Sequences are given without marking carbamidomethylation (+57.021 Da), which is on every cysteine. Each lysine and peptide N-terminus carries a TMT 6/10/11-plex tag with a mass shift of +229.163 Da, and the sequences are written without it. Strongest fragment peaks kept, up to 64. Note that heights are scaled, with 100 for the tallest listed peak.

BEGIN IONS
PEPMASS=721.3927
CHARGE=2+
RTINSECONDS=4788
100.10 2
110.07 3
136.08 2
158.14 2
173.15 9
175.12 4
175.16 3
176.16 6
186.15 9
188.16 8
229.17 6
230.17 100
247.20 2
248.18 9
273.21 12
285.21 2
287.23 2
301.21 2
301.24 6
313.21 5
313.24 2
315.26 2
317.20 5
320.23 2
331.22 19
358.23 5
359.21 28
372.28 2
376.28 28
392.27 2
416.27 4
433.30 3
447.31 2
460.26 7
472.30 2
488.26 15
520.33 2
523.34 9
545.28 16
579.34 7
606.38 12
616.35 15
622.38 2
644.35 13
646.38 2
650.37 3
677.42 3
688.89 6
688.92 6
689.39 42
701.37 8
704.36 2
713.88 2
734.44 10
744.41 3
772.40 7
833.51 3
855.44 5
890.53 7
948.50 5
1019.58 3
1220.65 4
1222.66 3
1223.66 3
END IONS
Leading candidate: EEGVGAM(ox)FK (secure, 99%)
Chemical formula: C58[13C]8H106N12[15N]2O19S | Error: +1.4 ppm | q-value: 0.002 | Precursor neutral mass: 1440.771 Da | Residues whose order the peaks leave open: none
Peaks accounted for: intact tag (230.17) | a1 (331.22) | b1 (359.21) | y1 (376.28) | a2 (460.26) | b2 (488.26) | y2 (523.34) | b3 (545.28) | y3-CH4SO (606.38) | a4 (616.35) | b4 (644.35) | y4-CH4SO (677.42) | prec-CH4SO 2+ (689.39) | b5 (701.37) | y5-CH4SO (734.44) | a6 (744.41) | b6 (772.40) | y6-CH4SO (833.51) | b7-CH4SO (855.44) | y7-CH4SO (890.53) | y8-CH4SO (1019.58)

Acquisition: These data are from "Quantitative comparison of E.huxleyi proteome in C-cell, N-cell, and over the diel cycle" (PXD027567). organism=Emiliania huxleyi. Protease used: trypsin. The fragmentation method was HCD, and the measurements were made on Q Exactive HF.